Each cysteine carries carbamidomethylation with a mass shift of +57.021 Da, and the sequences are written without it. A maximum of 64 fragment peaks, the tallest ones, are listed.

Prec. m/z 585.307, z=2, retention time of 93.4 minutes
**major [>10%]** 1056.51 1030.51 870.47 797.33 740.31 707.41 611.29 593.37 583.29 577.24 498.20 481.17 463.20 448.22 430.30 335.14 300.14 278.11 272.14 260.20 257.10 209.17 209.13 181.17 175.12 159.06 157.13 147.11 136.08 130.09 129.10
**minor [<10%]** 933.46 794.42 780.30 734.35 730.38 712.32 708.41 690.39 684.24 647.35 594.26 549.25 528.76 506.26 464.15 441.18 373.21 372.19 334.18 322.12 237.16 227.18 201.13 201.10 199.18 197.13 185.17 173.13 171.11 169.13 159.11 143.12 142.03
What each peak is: y1 = 147.11 | y2 = 260.20 | y4 = 430.30 | y5 = 593.37 | y6 = 707.41 | y7 = 870.47 | y8 = 1030.51 | b2 = 300.14 | b3 = 463.20 | b4 = 577.24 | b5 = 740.31 | b6 = 797.33 | y1-H2O = 129.10 | y1-NH3 = 130.09 | y6-NH3 = 690.39 | b6-NH3 = 780.30 | a2 = 272.14 | a4 = 549.25 | a5 = 712.32 | int GI-CO = 143.12 | int GI = 171.11 | int II-CO = 199.18 | int II = 227.18 | int YN = 278.11 | int YGI = 334.18 | int NYG = 335.14 | int YNY = 441.18 | int NYGI = 448.22 | int YNYG = 498.20 | immonium Y = 136.08
Candidate peptides:
1. [Delta:H(2)C(2)]-ICYNYGIIK: 0.90
Monoisotopic mass: 1168.5951 Da
Bond coverage: 8 of 8
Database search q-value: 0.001
Measured neutral mass: 1168.599 Da

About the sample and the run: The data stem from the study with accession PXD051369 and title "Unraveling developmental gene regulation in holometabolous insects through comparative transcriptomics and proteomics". The sample was prepared from Bombyx mori. Sample details: material: whole animal; time: pupa, day 3 post-pupation; stage: pupa. Peptides were generated by digestion with trypsin. For these measurements the instrument was Orbitrap Exploris 480 and fragmentation was done by HCD.